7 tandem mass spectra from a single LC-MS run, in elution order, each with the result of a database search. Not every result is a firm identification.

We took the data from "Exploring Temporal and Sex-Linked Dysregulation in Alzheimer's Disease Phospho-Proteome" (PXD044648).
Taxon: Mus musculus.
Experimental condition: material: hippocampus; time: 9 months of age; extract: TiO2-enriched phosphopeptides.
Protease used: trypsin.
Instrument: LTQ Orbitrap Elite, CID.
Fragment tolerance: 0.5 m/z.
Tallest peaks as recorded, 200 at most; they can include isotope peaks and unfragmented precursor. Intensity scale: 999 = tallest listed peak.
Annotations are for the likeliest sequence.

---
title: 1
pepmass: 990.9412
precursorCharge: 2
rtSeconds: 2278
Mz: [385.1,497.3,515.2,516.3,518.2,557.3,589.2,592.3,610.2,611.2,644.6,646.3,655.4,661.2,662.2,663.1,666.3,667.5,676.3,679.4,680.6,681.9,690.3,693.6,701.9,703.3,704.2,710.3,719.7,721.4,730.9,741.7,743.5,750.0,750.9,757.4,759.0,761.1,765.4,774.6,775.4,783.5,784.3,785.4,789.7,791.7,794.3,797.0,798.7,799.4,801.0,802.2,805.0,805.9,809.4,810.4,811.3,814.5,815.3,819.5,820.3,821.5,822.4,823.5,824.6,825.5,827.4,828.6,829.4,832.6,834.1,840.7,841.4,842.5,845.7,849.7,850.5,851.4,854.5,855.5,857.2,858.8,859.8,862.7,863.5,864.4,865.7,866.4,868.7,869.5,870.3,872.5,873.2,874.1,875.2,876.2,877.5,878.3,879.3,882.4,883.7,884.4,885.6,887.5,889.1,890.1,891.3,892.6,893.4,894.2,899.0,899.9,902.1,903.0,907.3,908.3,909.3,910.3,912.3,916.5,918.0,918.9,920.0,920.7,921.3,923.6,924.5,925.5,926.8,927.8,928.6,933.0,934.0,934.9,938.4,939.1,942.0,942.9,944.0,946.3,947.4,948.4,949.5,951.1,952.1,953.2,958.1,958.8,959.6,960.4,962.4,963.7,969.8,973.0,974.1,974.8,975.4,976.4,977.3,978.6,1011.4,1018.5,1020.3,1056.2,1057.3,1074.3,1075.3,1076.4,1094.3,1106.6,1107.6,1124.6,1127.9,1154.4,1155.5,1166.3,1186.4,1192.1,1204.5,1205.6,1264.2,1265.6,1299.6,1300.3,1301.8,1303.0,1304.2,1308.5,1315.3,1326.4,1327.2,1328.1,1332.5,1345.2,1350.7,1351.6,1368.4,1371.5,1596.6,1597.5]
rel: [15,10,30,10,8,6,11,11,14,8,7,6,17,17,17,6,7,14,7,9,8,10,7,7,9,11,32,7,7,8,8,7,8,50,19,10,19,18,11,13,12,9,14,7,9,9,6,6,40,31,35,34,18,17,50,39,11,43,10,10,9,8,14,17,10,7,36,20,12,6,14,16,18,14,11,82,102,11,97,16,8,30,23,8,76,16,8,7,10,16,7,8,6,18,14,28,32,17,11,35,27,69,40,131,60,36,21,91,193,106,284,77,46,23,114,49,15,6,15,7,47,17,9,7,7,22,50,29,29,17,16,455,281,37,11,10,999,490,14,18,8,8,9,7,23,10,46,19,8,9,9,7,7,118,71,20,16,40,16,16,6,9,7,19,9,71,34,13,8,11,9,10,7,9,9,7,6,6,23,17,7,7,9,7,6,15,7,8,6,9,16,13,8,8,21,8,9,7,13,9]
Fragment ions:
515.2,y5+
907.3,y8+ +PKS[Phospho]
1204.5,y11+ +PAE
863.5,y15++
899.0,y16++ +A
1074.3,b10+
809.4,y8-H3PO4+
750.0,y14-H3PO4++
814.5,y15-H3PO4++
854.5,y15-H2O++
849.7,y16-H3PO4++
976.4,b10-H3PO4+
942.0,prec-H3PO4++
516.3,y5+ M+1
908.3,y8+ M+1
977.3,b10-H3PO4+ M+1
1075.3,b10+ M+1
1205.6,y11+ M+1
Interpretation: SPAEPKS[Phospho]PAEPKS[Phospho]PAEAK (confident, 99%)
Protein: Neurofilament heavy polypeptide (Nefh, P19246)

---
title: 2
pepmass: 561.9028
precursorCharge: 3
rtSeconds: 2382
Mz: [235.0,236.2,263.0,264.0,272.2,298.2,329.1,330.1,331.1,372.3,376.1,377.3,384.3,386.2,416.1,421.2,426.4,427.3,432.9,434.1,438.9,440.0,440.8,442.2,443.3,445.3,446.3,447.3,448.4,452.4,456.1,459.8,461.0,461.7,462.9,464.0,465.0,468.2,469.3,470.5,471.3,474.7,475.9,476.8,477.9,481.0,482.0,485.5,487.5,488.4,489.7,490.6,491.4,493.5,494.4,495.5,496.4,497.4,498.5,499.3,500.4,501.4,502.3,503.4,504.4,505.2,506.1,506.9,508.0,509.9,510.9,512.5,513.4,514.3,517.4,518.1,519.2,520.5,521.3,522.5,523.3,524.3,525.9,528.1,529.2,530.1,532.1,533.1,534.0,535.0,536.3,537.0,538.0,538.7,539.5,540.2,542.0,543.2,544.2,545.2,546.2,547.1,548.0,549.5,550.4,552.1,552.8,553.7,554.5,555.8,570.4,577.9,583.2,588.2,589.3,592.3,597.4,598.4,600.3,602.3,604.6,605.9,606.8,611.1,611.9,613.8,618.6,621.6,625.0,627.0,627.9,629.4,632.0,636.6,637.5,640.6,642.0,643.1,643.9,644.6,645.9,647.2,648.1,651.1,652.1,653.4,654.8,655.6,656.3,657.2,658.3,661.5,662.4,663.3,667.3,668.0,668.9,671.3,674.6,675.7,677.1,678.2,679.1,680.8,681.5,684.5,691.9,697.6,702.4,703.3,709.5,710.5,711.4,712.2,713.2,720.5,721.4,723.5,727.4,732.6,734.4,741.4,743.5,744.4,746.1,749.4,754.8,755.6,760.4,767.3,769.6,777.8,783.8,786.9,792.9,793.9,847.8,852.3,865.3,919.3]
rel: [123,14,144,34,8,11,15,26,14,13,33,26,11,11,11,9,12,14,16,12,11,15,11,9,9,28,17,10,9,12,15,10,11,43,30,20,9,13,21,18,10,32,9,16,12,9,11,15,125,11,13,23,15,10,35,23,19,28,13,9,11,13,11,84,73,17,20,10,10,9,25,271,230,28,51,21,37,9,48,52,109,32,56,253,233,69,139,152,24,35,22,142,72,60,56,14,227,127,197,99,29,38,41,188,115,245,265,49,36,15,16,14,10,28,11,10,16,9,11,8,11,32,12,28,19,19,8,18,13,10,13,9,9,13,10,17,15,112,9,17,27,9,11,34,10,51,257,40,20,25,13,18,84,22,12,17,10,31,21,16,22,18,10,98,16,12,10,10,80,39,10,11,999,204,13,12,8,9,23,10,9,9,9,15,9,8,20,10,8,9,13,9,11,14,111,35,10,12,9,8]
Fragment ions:
469.3,y4+
653.4,y6+ +SP
528.1,y9++ +PHS[Phospho]
654.8,y11++ +SS[Phospho]
711.4,y12++ +I
792.9,y13++ +Y
263.0,b2+ +VY
376.1,b3+ +I
727.4,b6+ +SS[Phospho]P
662.4,y12-H3PO4++
702.4,y12-H2O++
532.1,b5-H3PO4+
510.9,b9-H3PO4++
235.0,a2+ or y4++
Interpretation: VYISS[Phospho]PHS[Phospho]SPAHNK (unlikely, 30%) / VYIS[Phospho]S[Phospho]PHSSPAHNK (unlikely, 20%) / VYISS[Phospho]PHSS[Phospho]PAHNK (unlikely, 20%) / VYISSPHS[Phospho]S[Phospho]PAHNK (unlikely, 15%)
Too few site-determining ions to place the modification firmly.
Protein: WD repeat-containing protein 11 (Wdr11, Q8K1X1)

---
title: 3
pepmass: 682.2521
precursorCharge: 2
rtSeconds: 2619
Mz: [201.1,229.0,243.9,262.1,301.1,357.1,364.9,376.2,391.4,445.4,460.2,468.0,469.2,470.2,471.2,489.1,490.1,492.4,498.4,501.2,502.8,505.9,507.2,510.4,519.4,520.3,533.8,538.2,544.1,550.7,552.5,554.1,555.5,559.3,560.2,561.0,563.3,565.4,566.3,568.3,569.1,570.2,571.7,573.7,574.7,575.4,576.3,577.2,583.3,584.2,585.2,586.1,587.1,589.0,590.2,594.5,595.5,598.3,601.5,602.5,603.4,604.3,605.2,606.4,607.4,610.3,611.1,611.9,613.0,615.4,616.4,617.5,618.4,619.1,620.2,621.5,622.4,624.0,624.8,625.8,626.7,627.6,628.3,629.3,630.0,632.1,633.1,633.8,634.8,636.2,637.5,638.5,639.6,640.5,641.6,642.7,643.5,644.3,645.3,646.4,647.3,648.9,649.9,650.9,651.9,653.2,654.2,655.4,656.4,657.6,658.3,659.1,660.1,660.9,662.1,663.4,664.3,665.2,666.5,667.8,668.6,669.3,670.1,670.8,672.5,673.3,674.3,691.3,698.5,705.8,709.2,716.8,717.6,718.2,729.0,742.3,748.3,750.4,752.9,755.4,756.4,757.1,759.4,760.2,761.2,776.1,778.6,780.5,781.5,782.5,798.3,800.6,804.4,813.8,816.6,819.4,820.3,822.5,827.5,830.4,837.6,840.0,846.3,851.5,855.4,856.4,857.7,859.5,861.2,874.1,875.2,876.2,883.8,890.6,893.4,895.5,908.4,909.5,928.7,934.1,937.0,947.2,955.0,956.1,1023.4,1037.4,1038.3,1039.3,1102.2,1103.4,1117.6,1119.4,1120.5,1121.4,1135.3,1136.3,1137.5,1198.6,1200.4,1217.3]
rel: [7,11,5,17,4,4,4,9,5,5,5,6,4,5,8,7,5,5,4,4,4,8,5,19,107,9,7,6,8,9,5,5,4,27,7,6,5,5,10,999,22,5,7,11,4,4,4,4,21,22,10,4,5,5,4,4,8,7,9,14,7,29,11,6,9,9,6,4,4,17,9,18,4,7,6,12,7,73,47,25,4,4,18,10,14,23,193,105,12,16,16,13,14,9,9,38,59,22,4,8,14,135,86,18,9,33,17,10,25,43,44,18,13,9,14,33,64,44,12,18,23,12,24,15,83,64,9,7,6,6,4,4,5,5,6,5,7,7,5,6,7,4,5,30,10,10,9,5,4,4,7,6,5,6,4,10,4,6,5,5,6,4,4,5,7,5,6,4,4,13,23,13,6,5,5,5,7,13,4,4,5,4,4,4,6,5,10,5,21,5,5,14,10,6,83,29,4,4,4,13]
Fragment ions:
875.2,y7+
1135.3,y9+ +PY
568.3,y9++
604.3,b5+
1102.2,b9+
519.4,y9-H3PO4++
633.1,prec-H3PO4++
605.2,b5+ M+1
876.2,y7+ M+1
1103.4,b9+ M+1
1136.3,y9+ M+1
Interpretation: LDPYDSS[Phospho]EDDK (possible, 60%) / LDPYDS[Phospho]SEDDK (unlikely, 35%)
Too few site-determining ions to place the modification firmly.
Protein: Septin-4 (Septin4, P28661)

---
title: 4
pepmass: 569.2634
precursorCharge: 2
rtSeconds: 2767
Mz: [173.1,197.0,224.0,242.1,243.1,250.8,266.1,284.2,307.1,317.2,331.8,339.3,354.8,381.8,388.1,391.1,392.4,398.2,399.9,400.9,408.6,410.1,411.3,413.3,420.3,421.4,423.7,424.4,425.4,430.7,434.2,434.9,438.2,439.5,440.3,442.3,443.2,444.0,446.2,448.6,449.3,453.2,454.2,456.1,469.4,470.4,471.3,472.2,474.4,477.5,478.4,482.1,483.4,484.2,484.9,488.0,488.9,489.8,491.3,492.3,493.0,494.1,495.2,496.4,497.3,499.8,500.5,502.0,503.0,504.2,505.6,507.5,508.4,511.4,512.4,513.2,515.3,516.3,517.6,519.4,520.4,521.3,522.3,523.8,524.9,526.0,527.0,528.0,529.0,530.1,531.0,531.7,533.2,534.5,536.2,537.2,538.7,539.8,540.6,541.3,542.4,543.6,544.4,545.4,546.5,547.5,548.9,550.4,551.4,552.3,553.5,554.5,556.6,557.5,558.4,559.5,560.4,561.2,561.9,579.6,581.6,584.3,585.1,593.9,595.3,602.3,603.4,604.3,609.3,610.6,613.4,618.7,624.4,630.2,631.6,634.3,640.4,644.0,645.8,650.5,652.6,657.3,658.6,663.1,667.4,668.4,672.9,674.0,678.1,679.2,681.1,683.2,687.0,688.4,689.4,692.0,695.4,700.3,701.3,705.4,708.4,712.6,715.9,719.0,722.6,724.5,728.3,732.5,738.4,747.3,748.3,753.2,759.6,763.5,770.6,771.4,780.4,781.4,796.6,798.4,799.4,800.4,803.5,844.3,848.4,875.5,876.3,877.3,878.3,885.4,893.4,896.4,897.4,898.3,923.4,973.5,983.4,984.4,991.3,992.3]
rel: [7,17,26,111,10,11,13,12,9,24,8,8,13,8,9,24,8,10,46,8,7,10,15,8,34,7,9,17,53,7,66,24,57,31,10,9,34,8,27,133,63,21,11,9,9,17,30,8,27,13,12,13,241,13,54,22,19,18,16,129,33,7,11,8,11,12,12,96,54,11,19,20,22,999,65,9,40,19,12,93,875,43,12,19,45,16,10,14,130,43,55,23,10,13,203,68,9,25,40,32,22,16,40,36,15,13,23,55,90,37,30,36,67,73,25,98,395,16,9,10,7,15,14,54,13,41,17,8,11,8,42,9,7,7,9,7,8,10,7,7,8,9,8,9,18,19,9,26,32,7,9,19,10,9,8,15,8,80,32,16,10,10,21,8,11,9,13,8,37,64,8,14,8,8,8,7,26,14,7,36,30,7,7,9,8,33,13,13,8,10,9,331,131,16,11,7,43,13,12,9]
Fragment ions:
317.2,y3+ +GIK
446.2,y4+ +E
613.4,y5+ +S[Phospho]
700.3,y6+ +S
896.4,y8+ +PV
448.6,y8++
983.4,y9+ +S
492.3,y9++
242.1,b3+ +GPS
438.2,b5+ +PV
515.3,y5-H3PO4+
602.3,y6-H3PO4+
798.4,y8-H3PO4+
483.4,y9-H2O++
224.0,b3-H2O+
780.4,b9-H3PO4+
520.4,prec-H3PO4++
560.4,prec-H2O++
603.4,y6-H3PO4+ M+1
781.4,b9-H3PO4+ M+1
897.4,y8+ M+1
984.4,y9+ M+1
Interpretation: GPSPVSS[Phospho]EGIK (probable, 95%)
Protein: Solute carrier family 12 member 5 (Slc12a5, Q91V14)

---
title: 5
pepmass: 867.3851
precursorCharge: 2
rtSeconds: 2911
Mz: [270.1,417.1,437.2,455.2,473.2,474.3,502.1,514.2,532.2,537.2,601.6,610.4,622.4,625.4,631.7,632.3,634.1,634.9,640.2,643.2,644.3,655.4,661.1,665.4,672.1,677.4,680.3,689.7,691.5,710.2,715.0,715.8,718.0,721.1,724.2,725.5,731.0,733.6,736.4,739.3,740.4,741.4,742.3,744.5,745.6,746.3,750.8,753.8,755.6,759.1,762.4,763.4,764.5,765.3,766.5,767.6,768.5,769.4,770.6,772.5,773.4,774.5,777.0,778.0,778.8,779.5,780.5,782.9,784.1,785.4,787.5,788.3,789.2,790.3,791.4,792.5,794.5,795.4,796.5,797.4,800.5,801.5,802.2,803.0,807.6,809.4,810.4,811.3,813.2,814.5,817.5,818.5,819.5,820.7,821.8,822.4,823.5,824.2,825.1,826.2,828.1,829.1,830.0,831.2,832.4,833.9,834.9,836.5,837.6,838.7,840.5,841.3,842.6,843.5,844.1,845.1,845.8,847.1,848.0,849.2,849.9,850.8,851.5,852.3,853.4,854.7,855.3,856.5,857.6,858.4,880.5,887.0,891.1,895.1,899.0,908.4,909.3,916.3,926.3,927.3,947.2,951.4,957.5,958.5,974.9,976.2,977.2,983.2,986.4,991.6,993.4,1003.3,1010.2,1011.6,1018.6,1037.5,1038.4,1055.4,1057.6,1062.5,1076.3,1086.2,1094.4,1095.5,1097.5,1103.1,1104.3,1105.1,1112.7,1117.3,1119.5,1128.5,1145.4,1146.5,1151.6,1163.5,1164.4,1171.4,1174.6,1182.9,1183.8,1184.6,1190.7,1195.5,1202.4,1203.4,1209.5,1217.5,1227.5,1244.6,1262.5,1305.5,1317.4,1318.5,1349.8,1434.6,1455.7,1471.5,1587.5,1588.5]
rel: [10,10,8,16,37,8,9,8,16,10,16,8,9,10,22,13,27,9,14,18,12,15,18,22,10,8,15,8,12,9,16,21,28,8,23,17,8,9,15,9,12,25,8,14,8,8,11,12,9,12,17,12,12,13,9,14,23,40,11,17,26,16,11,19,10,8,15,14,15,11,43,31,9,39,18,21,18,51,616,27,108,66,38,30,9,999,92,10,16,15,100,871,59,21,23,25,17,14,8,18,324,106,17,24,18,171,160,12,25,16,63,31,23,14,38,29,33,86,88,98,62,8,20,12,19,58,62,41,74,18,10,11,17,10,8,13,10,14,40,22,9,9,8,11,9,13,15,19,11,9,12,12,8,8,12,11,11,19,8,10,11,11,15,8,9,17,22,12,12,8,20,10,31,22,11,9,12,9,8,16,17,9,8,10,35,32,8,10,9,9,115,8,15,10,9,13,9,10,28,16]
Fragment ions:
473.2,y4+
741.4,y6+ +TS[Phospho]
855.3,y7+ +N
926.3,y8+ +A
1202.4,y10+ +FE
773.4,y13++ +VED
1587.5,b14+
790.3,b7-H2O+
818.5,prec-H3PO4++
474.3,y4+ M+1
742.3,y6+ M+1
791.4,b7-H2O+ M+1
856.5,y7+ M+1
927.3,y8+ M+1
1203.4,y10+ M+1
1588.5,b14+ M+1
Interpretation: STVEDFEANTS[Phospho]PTKK (probable, 95%)
Protein: Protein FAM171B (Fam171b, Q14CH0)

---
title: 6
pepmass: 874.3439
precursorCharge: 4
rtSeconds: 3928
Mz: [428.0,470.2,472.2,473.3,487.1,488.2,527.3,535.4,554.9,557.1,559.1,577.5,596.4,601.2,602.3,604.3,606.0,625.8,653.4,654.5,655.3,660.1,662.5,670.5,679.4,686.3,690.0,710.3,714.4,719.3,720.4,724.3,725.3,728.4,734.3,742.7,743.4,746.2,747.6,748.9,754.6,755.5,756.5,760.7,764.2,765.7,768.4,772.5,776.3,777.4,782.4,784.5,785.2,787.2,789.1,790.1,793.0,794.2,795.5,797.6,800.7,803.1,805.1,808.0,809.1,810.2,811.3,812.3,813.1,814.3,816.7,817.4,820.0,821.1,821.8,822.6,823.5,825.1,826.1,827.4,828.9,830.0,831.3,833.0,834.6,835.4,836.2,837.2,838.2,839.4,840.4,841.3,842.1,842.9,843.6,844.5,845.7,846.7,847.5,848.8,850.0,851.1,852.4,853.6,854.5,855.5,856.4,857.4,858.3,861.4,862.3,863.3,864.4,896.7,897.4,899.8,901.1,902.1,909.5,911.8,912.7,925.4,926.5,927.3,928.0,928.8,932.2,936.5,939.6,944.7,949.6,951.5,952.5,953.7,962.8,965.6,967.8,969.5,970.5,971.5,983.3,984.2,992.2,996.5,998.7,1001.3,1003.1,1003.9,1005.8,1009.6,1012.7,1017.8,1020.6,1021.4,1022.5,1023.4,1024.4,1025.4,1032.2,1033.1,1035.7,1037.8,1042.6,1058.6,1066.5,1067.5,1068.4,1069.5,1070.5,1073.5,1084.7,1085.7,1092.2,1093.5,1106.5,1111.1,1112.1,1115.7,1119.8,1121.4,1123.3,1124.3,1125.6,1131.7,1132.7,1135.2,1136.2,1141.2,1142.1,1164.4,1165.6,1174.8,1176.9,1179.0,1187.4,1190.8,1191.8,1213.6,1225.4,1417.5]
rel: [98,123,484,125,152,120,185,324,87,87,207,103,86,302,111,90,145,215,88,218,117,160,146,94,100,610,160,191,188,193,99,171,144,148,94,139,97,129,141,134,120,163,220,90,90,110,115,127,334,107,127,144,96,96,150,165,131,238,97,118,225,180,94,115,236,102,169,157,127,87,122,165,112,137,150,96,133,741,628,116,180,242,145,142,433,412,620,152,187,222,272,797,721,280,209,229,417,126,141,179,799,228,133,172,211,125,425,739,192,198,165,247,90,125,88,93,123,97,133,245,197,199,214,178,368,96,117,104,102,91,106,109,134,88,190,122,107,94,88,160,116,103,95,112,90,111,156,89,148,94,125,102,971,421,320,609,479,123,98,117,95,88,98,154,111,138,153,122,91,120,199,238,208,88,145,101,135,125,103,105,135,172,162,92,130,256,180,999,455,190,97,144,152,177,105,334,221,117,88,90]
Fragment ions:
472.2,y4+
601.2,y5+ +E
714.4,y6+ +L
535.4,y9++ +PEE
1020.6,y17++
1023.4,b10+
1124.3,b11+ +T
1225.4,b12+ +T
850.0,prec-H3PO4++++
473.3,y4+ M+1
602.3,y5+ M+1
1024.4,b10+ M+1
Interpretation: GSAES[Phospho]PDEGITTTEGEGEC[Carbamidomethyl]EQT[Phospho]PEELEPVEK (likely, 80%) / GS[Phospho]AESPDEGITTTEGEGEC[Carbamidomethyl]EQT[Phospho]PEELEPVEK (unlikely, 15%)
Too few site-determining ions to place the modification firmly.
Protein: Microtubule-associated protein 1B (Map1b, P14873)

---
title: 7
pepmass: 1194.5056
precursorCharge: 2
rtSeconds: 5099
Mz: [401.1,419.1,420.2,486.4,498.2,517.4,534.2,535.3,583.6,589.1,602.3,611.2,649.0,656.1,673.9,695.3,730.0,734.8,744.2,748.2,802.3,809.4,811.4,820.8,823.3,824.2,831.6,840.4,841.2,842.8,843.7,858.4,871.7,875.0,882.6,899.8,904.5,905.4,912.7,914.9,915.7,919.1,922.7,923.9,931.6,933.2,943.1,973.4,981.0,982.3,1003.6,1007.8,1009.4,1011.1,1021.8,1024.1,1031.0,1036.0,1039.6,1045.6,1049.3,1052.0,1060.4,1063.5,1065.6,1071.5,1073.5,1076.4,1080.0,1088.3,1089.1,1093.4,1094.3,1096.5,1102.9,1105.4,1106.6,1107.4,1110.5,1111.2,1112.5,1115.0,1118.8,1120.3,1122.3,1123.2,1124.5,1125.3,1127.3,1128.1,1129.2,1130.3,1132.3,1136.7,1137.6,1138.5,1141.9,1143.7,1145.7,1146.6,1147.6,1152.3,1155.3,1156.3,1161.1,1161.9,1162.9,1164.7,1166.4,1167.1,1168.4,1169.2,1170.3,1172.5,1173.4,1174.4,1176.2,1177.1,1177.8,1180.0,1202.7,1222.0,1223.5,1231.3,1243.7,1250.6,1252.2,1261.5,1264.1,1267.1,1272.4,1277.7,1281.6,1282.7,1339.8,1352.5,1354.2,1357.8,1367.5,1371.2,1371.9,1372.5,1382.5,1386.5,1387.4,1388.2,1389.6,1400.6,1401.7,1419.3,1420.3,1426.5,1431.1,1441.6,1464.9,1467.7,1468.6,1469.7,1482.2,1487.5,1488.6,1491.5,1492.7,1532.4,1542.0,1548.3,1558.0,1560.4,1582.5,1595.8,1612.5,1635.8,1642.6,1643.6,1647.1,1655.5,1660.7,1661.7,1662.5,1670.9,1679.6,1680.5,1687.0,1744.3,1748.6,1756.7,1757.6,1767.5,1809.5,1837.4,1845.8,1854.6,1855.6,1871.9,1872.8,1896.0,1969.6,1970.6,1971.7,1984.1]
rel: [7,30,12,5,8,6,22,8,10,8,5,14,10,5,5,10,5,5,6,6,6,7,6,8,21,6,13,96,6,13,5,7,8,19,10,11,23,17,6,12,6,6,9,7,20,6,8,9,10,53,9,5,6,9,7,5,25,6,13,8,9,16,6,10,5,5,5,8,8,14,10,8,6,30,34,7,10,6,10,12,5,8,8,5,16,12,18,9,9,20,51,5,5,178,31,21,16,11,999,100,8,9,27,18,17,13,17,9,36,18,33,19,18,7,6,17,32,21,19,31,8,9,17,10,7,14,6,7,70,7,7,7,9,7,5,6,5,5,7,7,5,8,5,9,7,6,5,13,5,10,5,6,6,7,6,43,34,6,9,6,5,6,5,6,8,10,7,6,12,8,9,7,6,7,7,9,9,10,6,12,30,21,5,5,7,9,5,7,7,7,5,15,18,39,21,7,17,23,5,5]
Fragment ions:
419.1,y4+
534.2,y5+ +D
904.5,y8+ +RVD
1166.4,y10+ +FD
1467.7,y12+ +WD
1679.6,y14+ +PD
840.4,y14++
1031.0,y17++ +TLS[Phospho]
931.6,y16-H3PO4++
823.3,b8-H3PO4+
1871.9,b16-H3PO4+
1145.7,prec-H3PO4++
535.3,y5+ M+1
824.2,b8-H3PO4+ M+1
905.4,y8+ M+1
1468.6,y12+ M+1
1680.5,y14+ M+1
1872.8,b16-H3PO4+ M+1
Interpretation: [Acetyl]-AVDTLS[Phospho]PDWDFDRVDDGSQK (confident, 98%)
Protein: WASH complex subunit 4 (Washc4, Q3UMB9)